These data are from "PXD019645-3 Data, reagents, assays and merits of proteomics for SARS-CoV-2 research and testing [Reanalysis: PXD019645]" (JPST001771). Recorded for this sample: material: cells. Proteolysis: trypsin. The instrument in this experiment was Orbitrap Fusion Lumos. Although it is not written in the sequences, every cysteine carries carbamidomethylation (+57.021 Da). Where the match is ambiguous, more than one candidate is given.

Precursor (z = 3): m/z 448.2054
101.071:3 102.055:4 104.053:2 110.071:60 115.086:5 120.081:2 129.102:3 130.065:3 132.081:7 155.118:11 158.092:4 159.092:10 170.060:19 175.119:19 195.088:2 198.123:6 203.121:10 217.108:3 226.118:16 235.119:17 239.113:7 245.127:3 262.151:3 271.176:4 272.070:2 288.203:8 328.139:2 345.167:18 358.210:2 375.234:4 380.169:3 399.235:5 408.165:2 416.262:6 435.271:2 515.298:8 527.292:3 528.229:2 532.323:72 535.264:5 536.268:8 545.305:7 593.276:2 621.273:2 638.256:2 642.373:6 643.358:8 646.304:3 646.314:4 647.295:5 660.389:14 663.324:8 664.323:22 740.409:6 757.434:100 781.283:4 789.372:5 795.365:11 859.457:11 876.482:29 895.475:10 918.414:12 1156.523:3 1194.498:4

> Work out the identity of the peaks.
ion	m/z
y1 +R	175.119
y2 +L	288.203
y3 +Q	416.262
y4 +E	545.305
y6 +ED	789.372
y7 +E	918.414
y9 +TH	1156.523
y1-NH3	158.092
y2-NH3	271.176
y3-NH3	399.235
y4-H2O	527.292
imm Q	101.071
imm E	102.055
imm H	110.071
imm W	159.092

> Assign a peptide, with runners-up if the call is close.
WTHEEDEQLR (confident)

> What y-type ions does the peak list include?
y1, y2, y3, y4, y6, y7 and y9.

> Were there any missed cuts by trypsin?
No.

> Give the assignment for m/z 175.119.
You are looking at y1 at m/z 175.119, which corresponds to the last residue (R), charge 1+.